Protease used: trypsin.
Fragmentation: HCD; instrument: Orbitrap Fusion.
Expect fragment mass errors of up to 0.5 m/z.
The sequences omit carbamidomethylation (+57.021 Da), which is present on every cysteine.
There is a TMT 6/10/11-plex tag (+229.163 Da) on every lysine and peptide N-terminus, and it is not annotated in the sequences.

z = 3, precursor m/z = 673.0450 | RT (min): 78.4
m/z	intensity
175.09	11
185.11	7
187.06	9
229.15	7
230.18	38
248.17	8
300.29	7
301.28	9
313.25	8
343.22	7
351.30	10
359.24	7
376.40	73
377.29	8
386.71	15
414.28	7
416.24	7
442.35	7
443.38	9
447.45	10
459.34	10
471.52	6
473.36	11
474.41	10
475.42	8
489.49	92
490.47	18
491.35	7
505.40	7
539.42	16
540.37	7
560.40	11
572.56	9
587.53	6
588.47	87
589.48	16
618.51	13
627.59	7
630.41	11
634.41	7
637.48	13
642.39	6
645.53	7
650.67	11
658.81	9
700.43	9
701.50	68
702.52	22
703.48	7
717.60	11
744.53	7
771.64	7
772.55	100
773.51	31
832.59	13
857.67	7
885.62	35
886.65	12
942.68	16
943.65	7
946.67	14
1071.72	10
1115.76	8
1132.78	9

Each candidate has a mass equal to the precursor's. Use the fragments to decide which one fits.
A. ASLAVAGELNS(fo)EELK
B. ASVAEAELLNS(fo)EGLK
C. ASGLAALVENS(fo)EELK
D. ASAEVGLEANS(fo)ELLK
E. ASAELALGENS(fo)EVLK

Answer E: ASAELALGENS(fo)EVLK.

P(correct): 90%
Ions assigned: 230.18 is b3 2+, 301.28 is b1, 376.40 is y1, 377.29 is y1 iso1, 443.38 is b7 2+, 459.34 is b3, 471.52 is y2-H2O, 489.49 is y2, 490.47 is y2 iso1, 560.40 is a4, 588.47 is b4 or y3, 658.81 is y10 2+, 701.50 is b5, 702.52 is b5 iso1, 717.60 is y4, 744.53 is a6, 772.55 is b6, 773.51 is b6 iso1, 832.59 is y5, 885.62 is b7, 886.65 is b7 iso1, 942.68 is b8, 943.65 is b8 iso1, 946.67 is y6, 1071.72 is b9, 1115.76 is y8-NH3, 1132.78 is y8